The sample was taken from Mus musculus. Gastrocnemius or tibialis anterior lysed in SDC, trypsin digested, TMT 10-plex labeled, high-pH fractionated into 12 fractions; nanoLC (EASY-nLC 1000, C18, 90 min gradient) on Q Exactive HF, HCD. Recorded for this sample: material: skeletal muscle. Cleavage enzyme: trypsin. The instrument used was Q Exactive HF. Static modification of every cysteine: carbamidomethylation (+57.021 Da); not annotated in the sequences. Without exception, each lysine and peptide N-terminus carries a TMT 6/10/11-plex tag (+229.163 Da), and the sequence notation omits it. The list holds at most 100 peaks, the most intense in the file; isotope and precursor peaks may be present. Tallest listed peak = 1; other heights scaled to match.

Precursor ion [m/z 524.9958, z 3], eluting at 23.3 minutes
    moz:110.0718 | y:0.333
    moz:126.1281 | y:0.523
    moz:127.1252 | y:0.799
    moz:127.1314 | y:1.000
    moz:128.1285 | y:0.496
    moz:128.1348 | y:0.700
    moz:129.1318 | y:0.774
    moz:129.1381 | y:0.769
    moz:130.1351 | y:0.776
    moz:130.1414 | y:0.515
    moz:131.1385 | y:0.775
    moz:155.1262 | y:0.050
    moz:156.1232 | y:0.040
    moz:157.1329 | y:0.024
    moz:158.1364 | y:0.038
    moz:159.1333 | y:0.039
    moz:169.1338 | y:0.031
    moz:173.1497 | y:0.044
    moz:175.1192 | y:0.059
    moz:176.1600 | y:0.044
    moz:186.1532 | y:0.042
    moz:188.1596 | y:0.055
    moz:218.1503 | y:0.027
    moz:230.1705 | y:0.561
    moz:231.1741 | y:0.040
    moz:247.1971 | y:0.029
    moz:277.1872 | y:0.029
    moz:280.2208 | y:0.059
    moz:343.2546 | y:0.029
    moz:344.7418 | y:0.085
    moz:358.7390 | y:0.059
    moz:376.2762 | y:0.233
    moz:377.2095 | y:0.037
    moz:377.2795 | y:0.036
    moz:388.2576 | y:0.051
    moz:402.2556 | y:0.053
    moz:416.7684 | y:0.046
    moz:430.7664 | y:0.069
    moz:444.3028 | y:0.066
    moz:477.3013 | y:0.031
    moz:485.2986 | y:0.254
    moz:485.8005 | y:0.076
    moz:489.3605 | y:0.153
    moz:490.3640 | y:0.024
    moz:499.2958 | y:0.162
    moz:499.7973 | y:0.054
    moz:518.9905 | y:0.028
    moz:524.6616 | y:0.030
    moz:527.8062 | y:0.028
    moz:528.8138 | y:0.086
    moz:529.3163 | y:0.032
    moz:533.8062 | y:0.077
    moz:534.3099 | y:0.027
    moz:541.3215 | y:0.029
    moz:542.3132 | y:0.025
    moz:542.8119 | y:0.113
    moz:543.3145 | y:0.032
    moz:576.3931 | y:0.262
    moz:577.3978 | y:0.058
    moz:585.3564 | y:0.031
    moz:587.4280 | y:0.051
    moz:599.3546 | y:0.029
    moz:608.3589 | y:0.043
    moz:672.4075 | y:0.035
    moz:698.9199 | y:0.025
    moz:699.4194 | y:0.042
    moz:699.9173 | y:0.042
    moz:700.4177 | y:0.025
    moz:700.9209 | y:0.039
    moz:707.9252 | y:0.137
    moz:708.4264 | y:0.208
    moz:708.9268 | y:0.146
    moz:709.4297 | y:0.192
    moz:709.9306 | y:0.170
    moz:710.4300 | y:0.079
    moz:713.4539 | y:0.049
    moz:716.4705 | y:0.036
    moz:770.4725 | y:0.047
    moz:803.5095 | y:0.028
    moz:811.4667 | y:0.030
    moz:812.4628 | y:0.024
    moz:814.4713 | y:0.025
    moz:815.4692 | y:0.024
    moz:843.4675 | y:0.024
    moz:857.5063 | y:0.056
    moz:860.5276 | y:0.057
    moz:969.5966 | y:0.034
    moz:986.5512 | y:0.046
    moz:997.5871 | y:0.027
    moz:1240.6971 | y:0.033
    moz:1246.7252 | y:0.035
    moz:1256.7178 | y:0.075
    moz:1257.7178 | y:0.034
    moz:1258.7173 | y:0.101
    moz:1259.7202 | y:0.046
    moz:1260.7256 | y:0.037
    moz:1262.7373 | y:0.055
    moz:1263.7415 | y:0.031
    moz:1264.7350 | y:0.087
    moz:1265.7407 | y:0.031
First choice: KESGHSLK (0.99)
Molecular formula: C61[13C]12H124N15[15N]3O19
Error: +3.3 ppm
Intensity explained: 74%
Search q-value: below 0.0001
Taxon: Mus musculus
Order taken from the database: none
Identified fragments:
376.2762 → y1
489.3605 → y2
576.3931 → y3
713.4539 → y4
770.4725 → y5
857.5063 → y6
986.5512 → y7
587.4280 → b1
716.4705 → b2
358.7390 → b2^2
803.5095 → b3
402.2556 → b3^2
860.5276 → b4
430.7664 → b4^2
997.5871 → b5
499.2958 → b5^2
542.8119 → b6^2
599.3546 → b7^2
533.8062 → b6-18^2
518.9905 → precursor-18^3
110.0718 → imm. H
230.1705 → whole tag
126.1281 → reporter
127.1252 → reporter
127.1314 → reporter
128.1285 → reporter
128.1348 → reporter
129.1318 → reporter
129.1381 → reporter
130.1351 → reporter
130.1414 → reporter
131.1385 → reporter
231.1741 → whole tag M+1
377.2795 → y1 M+1
490.3640 → y2 M+1
499.7973 → b5^2 M+1
534.3099 → b6-18^2 M+1
543.3145 → b6^2 M+1
577.3978 → y3 M+1